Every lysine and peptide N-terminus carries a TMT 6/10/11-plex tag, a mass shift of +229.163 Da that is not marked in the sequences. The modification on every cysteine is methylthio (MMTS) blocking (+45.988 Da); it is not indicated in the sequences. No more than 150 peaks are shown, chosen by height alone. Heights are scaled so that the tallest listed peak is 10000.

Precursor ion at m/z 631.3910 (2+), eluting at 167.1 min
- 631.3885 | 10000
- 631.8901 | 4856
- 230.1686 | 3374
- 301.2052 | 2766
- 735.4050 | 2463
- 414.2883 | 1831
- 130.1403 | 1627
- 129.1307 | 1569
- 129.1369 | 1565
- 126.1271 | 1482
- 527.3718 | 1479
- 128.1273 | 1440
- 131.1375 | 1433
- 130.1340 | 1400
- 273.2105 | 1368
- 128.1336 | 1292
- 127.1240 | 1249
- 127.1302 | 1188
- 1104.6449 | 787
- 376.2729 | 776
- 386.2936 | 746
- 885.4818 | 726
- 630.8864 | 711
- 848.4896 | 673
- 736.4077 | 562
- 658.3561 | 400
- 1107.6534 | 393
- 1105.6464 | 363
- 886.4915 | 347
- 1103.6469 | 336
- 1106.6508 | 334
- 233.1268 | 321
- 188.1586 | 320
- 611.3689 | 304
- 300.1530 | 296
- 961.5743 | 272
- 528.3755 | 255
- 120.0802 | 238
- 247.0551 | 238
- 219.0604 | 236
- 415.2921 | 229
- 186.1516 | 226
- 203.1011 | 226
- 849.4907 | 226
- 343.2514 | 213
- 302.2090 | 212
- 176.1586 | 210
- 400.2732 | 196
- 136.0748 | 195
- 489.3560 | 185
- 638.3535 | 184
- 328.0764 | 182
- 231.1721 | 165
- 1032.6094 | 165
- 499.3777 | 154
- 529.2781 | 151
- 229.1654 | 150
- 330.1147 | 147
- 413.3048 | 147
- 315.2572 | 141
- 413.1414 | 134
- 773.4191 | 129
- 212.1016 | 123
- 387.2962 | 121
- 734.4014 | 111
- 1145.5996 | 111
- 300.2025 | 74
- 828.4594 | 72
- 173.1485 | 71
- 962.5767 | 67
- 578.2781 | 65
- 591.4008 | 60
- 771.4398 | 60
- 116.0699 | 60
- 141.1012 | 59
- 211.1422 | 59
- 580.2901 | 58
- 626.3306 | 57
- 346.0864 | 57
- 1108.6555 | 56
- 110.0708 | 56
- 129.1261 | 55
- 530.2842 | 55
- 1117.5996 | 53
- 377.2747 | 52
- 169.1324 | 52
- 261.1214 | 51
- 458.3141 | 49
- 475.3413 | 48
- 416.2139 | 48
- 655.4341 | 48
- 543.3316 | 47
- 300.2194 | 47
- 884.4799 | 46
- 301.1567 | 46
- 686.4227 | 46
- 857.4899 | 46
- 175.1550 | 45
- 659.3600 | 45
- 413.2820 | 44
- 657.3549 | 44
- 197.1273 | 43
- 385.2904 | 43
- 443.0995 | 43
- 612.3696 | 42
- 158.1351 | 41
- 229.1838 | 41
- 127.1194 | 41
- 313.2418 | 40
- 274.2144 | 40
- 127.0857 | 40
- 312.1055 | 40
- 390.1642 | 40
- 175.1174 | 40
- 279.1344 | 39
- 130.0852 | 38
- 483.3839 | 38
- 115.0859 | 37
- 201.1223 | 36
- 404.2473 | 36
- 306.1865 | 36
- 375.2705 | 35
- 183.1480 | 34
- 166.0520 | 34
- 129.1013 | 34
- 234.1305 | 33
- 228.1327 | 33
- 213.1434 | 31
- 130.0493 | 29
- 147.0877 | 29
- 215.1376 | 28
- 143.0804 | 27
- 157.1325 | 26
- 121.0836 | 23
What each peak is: [(376.2729, "y1"), (489.3560, "y2"), (638.3535, "y3"), (735.4050, "y4"), (848.4896, "y5"), (961.5743, "y6"), (301.2052, "b1"), (414.2883, "b2"), (527.3718, "b3"), (773.4191, "b5"), (273.2105, "a1"), (386.2936, "a2"), (499.3777, "a3"), (631.3885, "precursor++"), (183.1480, "internal-LP-CO"), (211.1422, "internal-LP"), (219.0604, "internal-PC-CO"), (247.0551, "internal-PC"), (230.1686, "cleaved tag"), (126.1271, "reporter"), (127.1194, "reporter"), (127.1240, "reporter"), (127.1302, "reporter"), (128.1273, "reporter"), (128.1336, "reporter"), (129.1261, "reporter"), (129.1307, "reporter"), (129.1369, "reporter"), (130.1340, "reporter"), (130.1403, "reporter"), (131.1375, "reporter"), (231.1721, "cleaved tag M+1"), (274.2144, "a1 M+1"), (302.2090, "b1 M+1"), (377.2747, "y1 M+1"), (387.2962, "a2 M+1"), (415.2921, "b2 M+1"), (528.3755, "b3 M+1"), (631.8901, "precursor++ M+1"), (736.4077, "y4 M+1"), (849.4907, "y5 M+1"), (962.5767, "y6 M+1")]
Top hit: AILPCIK (confidence 50%); AIIPCIK (confidence 50%)
The I/L forms fit the peaks equally well.
Measured neutral mass: 1260.767 Da

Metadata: Organisms in this study: Mus musculus and Rattus norvegicus. Proteins were proteolysed with trypsin. Instrument of acquisition: Q Exactive HF.